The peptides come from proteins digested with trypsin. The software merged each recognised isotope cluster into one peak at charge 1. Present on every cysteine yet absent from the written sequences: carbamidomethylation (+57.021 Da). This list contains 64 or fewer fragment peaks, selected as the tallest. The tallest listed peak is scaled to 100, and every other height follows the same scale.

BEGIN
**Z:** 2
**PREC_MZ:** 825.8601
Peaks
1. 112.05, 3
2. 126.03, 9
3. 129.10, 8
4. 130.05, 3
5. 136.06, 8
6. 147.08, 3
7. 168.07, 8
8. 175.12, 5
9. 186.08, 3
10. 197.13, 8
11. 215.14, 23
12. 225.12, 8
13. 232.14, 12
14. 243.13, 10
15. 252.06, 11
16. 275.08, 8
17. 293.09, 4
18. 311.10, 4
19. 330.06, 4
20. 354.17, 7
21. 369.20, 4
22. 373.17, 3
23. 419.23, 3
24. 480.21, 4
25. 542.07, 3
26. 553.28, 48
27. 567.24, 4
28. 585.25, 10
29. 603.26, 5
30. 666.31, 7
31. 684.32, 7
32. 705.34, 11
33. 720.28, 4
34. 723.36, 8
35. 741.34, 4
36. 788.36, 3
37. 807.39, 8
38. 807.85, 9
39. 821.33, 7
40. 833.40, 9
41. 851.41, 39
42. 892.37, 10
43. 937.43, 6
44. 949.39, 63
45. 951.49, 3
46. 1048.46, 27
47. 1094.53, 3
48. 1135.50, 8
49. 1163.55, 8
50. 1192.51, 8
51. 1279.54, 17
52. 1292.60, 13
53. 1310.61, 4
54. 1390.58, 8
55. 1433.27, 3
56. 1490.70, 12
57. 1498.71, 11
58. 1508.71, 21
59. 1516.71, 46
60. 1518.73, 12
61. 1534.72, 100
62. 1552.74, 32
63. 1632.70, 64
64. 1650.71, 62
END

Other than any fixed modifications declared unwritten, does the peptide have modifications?
Yes. Reportable: phosphorylation on S11.

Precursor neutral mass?
1649.706 Da, i.e. (m/z − 1.00728) × 2.

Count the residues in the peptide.
The peptide is 16 residues long.

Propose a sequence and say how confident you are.
EIESGSVGATS(+79.97)PSHGR (99%)

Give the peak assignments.
175.12  y1
232.14  y2
369.20  y3
553.28  y5
720.28  y6
821.33  y7
892.37  y8
949.39  y9
1048.46  y10
1135.50  y11
1192.51  y12
1279.54  y13
243.13  b2
603.26  b6
723.36  y7-H3PO4
851.41  y9-H3PO4
1094.53  y12-H3PO4
1310.61  y14-H3PO4
1390.58  y14-H2O
225.12  b2-H2O
354.17  b3-H2O
585.25  b6-H2O
684.32  b7-H2O
741.34  b8-H2O
215.14  a2
1650.71  precursor

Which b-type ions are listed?
b2 and b6.

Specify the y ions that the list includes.
y1, y2, y3, y5, y6, y7, y8, y9, y10, y11, y12 and y13.

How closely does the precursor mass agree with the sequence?
The calculated m/z is 825.8596, so the error is +0.6 ppm.

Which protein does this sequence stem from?
SWI/SNF complex subunit SMARCC2 (A0A913YAN3), residues 263 to 278.